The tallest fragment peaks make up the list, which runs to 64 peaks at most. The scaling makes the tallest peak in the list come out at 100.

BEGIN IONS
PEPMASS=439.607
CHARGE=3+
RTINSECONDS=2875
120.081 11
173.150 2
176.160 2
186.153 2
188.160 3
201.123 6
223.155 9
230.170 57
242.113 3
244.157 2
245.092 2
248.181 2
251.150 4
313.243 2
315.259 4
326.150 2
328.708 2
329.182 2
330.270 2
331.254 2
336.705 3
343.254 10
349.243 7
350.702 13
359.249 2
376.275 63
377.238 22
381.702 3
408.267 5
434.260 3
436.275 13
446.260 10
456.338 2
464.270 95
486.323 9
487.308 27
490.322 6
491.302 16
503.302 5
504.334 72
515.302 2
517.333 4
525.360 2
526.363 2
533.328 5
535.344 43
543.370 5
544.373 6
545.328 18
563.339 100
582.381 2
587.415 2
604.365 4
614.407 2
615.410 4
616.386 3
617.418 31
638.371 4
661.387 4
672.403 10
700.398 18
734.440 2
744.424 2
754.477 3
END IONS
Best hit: [+229.1629]-FSVHIQK[+229.1629], probability 99%
Modifications: a TMT 6/10/11-plex tag on the N-terminus and a TMT 6/10/11-plex tag on K7
Elemental formula: C56[13C]8H103N13[15N]2O14
Monoisotopic mass: 1315.8018 Da
Share of listed intensity explained: 81%
Bond coverage: 6 of 6
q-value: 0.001
Protein match: Synapsin (Syn, Q24546)
Location: 334-340
Protein's organism: Drosophila melanogaster
Neutral mass: 1315.799 Da
Peak identities: Imm-F 120.081 | int. HI-CO 223.155 | whole tag 230.170 | y2-NH3++ 244.157 | int. HI 251.150 | a1 349.243 | b4++ 350.702 | y1-NH3 359.249 | y1 376.275 | b1 377.238 | a2 436.275 | b2-H2O 446.260 | b2 464.270 | y2-H2O 486.323 | y2-NH3 487.308 | y2 504.334 | a3 535.344 | b3-H2O 545.328 | b3 563.339 | y3 617.418 | a4 672.403 | b4 700.398 | y4 754.477

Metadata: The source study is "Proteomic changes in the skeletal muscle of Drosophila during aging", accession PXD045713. organism=Drosophila melanogaster. Recorded for this sample: run type: fraction series; strain: w1118; material: thorax (skeletal muscle), male; mixed conditions: age 1 week and 8 weeks; fraction: 11. Enzymatic digestion was performed using trypsin. Data were collected with HCD fragmentation on Orbitrap Fusion.